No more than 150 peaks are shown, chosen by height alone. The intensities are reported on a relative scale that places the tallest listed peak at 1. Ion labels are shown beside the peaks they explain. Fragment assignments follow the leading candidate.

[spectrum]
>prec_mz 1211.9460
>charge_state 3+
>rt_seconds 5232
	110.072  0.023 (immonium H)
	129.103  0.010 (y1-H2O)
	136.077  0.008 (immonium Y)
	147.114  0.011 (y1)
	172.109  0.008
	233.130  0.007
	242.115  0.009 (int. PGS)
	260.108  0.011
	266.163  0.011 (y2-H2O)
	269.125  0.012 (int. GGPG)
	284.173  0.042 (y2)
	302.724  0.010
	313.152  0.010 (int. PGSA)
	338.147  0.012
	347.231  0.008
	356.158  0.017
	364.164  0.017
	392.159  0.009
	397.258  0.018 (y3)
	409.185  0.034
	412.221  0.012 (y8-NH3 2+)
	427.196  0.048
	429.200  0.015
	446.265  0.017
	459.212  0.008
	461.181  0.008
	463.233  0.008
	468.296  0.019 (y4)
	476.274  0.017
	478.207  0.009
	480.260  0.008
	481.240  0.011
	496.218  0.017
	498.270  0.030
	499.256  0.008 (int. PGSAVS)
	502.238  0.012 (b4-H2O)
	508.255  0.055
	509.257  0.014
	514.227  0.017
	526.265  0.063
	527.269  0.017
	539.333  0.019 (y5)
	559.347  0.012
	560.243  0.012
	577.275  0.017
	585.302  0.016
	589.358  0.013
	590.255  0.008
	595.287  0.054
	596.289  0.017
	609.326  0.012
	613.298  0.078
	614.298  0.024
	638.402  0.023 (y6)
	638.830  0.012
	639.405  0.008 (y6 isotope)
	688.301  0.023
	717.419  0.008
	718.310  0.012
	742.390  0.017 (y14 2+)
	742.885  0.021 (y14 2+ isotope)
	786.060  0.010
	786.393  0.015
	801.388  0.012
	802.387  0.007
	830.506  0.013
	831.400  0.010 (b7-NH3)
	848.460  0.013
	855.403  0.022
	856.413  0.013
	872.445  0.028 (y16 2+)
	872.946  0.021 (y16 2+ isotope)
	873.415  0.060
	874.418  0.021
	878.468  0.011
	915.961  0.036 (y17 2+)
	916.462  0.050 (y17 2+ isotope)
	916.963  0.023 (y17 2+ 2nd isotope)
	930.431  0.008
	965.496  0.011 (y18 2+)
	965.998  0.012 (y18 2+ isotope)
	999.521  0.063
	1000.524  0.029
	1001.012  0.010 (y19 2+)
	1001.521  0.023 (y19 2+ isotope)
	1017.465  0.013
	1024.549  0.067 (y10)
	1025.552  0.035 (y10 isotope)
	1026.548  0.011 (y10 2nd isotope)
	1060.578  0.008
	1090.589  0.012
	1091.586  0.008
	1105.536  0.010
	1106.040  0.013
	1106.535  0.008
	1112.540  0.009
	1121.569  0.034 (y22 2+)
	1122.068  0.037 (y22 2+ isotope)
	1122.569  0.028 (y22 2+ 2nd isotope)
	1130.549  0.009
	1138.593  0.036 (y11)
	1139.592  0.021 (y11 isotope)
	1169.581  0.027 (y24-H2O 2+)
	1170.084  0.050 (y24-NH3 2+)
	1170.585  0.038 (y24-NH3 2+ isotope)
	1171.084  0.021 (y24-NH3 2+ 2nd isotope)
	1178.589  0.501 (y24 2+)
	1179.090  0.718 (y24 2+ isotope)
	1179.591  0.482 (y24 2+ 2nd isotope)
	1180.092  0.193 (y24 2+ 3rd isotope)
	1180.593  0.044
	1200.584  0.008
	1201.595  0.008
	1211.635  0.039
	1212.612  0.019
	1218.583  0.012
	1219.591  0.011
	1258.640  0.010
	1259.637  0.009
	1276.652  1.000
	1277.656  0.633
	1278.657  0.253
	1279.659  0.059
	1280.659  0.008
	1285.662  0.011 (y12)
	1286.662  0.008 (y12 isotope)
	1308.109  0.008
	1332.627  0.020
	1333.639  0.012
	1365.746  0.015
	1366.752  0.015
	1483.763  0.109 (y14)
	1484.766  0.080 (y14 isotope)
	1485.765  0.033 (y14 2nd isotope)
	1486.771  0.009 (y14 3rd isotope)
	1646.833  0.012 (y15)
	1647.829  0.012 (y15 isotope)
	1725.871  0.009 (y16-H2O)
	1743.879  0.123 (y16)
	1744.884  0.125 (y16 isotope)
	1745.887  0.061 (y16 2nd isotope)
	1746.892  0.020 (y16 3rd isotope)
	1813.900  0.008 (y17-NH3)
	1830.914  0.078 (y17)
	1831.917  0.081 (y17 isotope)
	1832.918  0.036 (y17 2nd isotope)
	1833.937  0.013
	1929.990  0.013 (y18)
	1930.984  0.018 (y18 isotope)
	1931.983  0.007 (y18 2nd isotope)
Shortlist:
1. QEYVQTVKSSKGGPGSAVSPYPTFNPSSDVAALHK (prob. 99%)
Theoretical neutral mass: 3632.8111 Da
Mass error: +1.4 ppm
Bonds covered: 17 of 34
Protein match: Annexin A1 (ANXA1, P04083)
Protein's organism: Homo sapiens
Order taken from the database: Q1-K11, P14-S16, P22-T23, P26-D29

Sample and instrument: The sample originates from Homo sapiens. These are HCD spectra.